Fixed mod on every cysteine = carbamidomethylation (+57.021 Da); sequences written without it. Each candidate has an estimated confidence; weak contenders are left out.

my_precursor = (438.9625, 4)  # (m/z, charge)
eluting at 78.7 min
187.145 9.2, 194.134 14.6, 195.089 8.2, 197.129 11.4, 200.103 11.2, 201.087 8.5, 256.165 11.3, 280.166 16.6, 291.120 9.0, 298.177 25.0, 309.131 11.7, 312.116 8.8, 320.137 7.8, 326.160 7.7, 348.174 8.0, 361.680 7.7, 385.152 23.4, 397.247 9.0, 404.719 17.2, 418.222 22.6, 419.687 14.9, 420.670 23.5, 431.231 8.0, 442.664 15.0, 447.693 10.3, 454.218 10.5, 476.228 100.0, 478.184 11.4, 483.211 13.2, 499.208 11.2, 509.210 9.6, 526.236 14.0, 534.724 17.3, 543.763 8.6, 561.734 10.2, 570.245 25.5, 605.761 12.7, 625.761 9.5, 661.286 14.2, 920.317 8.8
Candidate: ITTVQAAIDYINGHQA, carrying a calcium ion in place of two protons (+37.947 Da) at an undetermined site [uncertain, 40%]; other [uncertain, 60%]
Annotation:
y10 2+: 570.245
b3-H2O: 298.177
y9 2+: 534.724
y5: 526.236
y11 2+: 605.761
int(NGH): 309.131
y8 2+: 478.184
b2-H2O: 197.129
int(AAI): 256.165
y2-H2O: 200.103
y10-NH3 2+: 561.734
y5-NH3: 509.210
a2: 187.145
b4-H2O: 397.247
y2-NH3: 201.087

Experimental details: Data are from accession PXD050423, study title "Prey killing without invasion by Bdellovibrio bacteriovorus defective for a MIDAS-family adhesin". Proteins were digested with trypsin. Note that the data were acquired on Q Exactive with HCD fragmentation.